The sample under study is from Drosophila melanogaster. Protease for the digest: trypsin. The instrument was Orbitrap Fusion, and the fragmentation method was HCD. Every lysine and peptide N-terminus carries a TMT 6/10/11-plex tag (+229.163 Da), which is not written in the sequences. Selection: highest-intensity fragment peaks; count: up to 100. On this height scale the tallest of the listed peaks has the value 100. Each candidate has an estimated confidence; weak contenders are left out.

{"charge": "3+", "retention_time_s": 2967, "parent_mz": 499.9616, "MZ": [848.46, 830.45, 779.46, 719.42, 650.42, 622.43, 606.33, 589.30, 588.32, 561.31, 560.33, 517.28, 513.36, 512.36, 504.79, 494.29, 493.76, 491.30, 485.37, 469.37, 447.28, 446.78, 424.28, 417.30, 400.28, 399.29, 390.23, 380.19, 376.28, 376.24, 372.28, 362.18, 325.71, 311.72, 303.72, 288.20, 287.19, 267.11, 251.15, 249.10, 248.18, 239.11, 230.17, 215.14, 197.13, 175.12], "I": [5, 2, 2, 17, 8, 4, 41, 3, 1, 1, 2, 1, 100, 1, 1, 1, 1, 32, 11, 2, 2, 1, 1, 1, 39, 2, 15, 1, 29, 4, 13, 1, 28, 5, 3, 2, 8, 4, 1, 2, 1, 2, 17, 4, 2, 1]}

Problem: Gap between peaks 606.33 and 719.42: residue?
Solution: The gap equals 113.09 and corresponds to leucine or isoleucine (L/I), which has a residue mass of 113.08.

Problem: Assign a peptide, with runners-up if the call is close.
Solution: GILHELDDK (99%)

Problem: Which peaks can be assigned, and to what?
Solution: 513.36 = b(3), 606.33 = y(3), 400.28 = b(2), 491.30 = y(2), 376.28 = y(1), 325.71 = b(4)(2+), 230.17 = cleaved tag, 719.42 = y(4), 390.23 = b(5)(2+), 372.28 = a(2), 485.37 = a(3), 650.42 = b(4), 287.19 = b(1), 848.46 = y(5), 622.43 = a(4), 267.11 = int(HE), 589.30 = y(3)-17, 779.46 = b(5), 830.45 = y(5)-18, 249.10 = int(HE-18), 239.11 = int(HE-28), 362.18 = int(LHE-18), 588.32 = y(3)-18, 446.78 = b(6)(2+), 380.19 = int(LHE), 251.15 = int(LH)

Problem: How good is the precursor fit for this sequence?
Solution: Calc. m/z 499.9608, error +1.7 ppm.

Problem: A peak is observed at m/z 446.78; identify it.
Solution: The peak at m/z 446.78 is assigned to b(6)(2+), which represents the first 6 residues (GILHEL), charge 2+.

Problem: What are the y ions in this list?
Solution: y1, y2, y3, y4 and y5.

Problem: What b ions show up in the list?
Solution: b1, b2, b3, b4, b5 and b6.